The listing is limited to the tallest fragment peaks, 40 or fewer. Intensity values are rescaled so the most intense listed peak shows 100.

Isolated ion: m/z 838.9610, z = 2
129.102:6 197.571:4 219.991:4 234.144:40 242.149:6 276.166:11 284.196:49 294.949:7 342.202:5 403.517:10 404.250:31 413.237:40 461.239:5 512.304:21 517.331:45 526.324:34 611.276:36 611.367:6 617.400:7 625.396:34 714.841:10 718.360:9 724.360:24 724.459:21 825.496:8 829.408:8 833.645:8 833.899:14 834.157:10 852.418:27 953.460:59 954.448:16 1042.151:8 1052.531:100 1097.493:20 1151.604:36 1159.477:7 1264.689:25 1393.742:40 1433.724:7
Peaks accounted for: 276.166: y2 +TR, 611.276: y5 +GYD, 724.360: y6 +L, 852.418: y7 +Q, 953.460: y8 +T, 1052.531: y9 +V, 1151.604: y10 +V, 1264.689: y11 +L, 1393.742: y12 +E, 284.196: b2 +[Acetyl]-IK, 413.237: b3 +E, 526.324: b4 +L, 625.396: b5 +V, 724.459: b6 +V, 825.496: b7 +T, 404.250: b7-H2O++, 242.149: int(QL), 342.202: int(ELV)
Best hit: [Acetyl]-IKELVVTQLGYDTR [near certain]
Precursor error: -4.2 ppm; Matched intensity: 68%; Bond coverage: 9 of 13; Species: Homo sapiens; Observed mass: 1675.907 Da; Order not shown by the fragments: I1-K2, G10-D12, T13-R14

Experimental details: Organism of origin: Homo sapiens. enzyme=trypsin. The method of fragmentation was HCD.